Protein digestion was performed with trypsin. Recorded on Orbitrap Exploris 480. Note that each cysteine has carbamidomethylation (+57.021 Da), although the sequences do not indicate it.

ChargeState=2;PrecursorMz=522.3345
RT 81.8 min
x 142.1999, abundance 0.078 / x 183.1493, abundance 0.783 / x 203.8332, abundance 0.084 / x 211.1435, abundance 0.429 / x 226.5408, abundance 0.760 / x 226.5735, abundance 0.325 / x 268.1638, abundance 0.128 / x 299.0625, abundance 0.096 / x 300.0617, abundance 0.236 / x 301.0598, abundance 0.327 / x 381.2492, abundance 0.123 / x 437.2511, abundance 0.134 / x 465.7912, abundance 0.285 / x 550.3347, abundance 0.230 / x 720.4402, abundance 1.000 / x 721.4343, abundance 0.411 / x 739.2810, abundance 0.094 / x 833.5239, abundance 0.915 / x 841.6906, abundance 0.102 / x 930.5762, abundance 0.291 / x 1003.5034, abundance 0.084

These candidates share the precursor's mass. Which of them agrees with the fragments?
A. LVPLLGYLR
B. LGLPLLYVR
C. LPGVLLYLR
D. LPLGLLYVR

Answer: D (LPLGLLYVR). b and y ions matched: 2 for A, 5 for B, 5 for C and 8 for D.

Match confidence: confident, 99%
Marked peaks:
* 183.1493 = a2
* 211.1435 = b2
* 268.1638 = PLG internal
* 381.2492 = b4
* 437.2511 = y3
* 465.7912 = y8^2+
* 550.3347 = y4
* 720.4402 = y6
* 833.5239 = y7
* 930.5762 = y8